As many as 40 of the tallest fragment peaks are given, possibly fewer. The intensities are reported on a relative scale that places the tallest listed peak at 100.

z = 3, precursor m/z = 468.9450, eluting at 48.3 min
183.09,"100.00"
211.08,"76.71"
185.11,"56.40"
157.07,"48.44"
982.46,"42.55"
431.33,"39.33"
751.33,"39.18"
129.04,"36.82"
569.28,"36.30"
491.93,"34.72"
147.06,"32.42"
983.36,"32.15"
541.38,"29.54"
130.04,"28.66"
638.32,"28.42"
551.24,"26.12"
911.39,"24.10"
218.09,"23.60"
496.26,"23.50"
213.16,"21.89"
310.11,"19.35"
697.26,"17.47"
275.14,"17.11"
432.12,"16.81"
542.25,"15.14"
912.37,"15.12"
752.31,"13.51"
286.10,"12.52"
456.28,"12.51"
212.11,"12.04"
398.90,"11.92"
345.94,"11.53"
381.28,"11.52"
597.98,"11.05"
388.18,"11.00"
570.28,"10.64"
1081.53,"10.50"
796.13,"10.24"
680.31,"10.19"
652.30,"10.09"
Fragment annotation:
  147.06 y1+
  218.09 y2+
  569.28 y5+
  697.26 y6+
  911.39 y8+
  456.28 y8++
  982.46 y9+
  491.93 y9++
  1081.53 y10+
  541.38 y10++
  597.98 y11++
  431.33 y12+++
  211.08 b2+
  129.04 y1-H2O+
  551.24 y5-H2O+
  680.31 y6-NH3+
  345.94 b7-H2O++
  183.09 a2+
  398.90 y7++ or y11+++
  570.28 y5+ M+1
  912.37 y8+ M+1
  983.36 y9+ M+1
Hits:
#1 IPLVADVQHTIAK - 0.99
Mods: none; Elemental formula: C64H109N17O18; Theoretical neutral mass: 1403.8136 Da; Precursor mass error: -0.3 ppm; Share of listed intensity explained: 62%; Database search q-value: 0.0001; Observed mass: 1403.813 Da; Order taken from the database: D6-V7, H9-I11

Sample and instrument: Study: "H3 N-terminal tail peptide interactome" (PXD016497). Species: Xenopus laevis. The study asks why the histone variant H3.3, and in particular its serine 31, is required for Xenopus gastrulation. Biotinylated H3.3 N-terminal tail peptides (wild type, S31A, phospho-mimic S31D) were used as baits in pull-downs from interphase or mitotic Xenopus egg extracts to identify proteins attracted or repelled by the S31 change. Sample conditions: material: egg extract; extract: biotinylated H3.3 N-terminal tail peptide pull-down, streptavidin beads. Peptides were generated by digestion with trypsin. Fragmentation by HCD; spectra measured on Orbitrap Fusion. Fragment masses are of low resolution, good to about 0.5 m/z.